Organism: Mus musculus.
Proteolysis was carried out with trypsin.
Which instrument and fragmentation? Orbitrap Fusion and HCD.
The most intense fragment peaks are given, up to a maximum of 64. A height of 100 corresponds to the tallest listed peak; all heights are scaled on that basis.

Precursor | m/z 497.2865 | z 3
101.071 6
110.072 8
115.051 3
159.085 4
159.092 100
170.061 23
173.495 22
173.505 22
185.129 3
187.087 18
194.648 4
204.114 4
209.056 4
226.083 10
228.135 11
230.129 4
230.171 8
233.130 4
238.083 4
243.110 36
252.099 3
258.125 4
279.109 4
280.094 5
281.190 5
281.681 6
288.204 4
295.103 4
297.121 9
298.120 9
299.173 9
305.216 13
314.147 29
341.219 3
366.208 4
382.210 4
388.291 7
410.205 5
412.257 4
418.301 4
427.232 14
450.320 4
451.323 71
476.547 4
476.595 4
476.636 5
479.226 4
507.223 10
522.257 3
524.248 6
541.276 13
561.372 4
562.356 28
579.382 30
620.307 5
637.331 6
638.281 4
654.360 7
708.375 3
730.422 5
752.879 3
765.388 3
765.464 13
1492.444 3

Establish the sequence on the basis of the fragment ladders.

Precursor m/z = 497.2865, charge = 3+, neutral mass = 1488.838 Da.

y ladder from the C-terminus, baseline water + proton = 19.018:
y1 451.323: +432.305 = K(+304.21)
y2 579.382: +128.059 = Q
y3 765.464: +186.082 = W
The last y ion falls 724.38 short of MH+, which corresponds to an unread stretch

For the b series, read from the N-terminus and start from a proton (1.007):
b2 243.110: +242.103 = a gap consistent with N + Q
b3 314.147: +71.037 = A
b4 427.232: +113.085 = L/I
b5 541.276: +114.044 = N
b6 654.360: +113.084 = L/I

The complement of y 765.464 lies 71.03 from b 654.360: A

The steps fix <gap 242.103>ALNLAWQK(+304.21), where a mass stands for residues that they leave open. Each L may be isoleucine.

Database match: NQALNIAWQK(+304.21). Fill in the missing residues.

NQ accounts for the 242.103 gap (calc. 242.102).
Whole peptide: calculated 1488.837 Da, measured 1488.838.

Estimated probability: 99%
Labelled peaks: 101.071 imm(Q), 159.092 imm(W), 185.129 int(AL), 226.083 b2-NH3, 228.135 int(LN), 230.129 int(AW-CO), 243.110 b2, 258.125 int(AW), 281.681 y2-NH3^2, 297.121 b3-NH3, 299.173 int(ALN), 305.216 whole tag, 314.147 b3, 341.219 int(LNI), 410.205 b4-NH3, 412.257 int(ALNI), 427.232 b4, 451.323 y1, 524.248 b5-NH3, 541.276 b5, 561.372 y2-H2O, 562.356 y2-NH3, 579.382 y2, 637.331 b6-NH3, 654.360 b6, 708.375 b7-NH3, 765.464 y3